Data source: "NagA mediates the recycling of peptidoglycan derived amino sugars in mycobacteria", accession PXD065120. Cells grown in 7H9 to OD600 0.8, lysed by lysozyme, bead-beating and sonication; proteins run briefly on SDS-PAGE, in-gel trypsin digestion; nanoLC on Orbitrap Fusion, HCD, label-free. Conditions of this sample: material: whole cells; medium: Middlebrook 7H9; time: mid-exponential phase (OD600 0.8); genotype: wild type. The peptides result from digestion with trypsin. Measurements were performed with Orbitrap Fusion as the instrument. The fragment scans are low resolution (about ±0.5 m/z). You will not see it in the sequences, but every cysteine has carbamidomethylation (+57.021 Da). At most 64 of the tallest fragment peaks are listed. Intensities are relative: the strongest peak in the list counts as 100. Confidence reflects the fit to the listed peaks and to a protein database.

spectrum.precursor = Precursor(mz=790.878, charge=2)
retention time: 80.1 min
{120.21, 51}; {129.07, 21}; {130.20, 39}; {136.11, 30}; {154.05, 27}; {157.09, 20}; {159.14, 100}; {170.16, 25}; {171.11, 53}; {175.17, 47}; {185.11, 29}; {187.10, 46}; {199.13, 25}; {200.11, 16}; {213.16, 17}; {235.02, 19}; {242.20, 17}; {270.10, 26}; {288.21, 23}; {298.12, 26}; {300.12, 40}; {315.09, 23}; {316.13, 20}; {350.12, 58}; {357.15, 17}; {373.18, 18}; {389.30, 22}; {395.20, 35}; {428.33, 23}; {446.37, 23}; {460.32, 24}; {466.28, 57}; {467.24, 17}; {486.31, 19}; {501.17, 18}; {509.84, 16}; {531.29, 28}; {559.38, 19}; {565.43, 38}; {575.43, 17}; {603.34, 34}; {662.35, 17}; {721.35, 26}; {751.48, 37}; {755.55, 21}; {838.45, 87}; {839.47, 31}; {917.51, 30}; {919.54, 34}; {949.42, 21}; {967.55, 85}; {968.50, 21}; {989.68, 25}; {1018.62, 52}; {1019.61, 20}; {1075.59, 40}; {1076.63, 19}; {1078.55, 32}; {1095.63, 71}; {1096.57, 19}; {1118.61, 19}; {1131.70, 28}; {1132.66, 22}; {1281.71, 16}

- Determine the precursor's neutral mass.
  The calculation (m/z − 1.00728) × 2 returns 1579.741 Da.

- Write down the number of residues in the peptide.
  13 residues long.

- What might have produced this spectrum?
  LGEWQESWVAGYR
Probability: 99%
Other candidates: none

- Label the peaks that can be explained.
  y1 = 175.17 | y3 = 395.20 | y4 = 466.28 | y5 = 565.43 | y6 = 751.48 | y7 = 838.45 | y8 = 967.55 | y9 = 1095.63 | y10 = 1281.71 | b2 = 171.11 | b3 = 300.12 | b4 = 486.31 | y1-H2O = 157.09 | imm. Y = 136.11 | imm. W = 159.14 | y4 isotope = 467.24 | y7 isotope = 839.47 | y8 isotope = 968.50 | y9 isotope = 1096.57

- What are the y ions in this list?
  y1, y3, y4, y5, y6, y7, y8, y9 and y10.

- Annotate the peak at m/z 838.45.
  The ion at m/z 838.45 is y7, corresponding to the last 7 residues (SWVAGYR), charge 1+.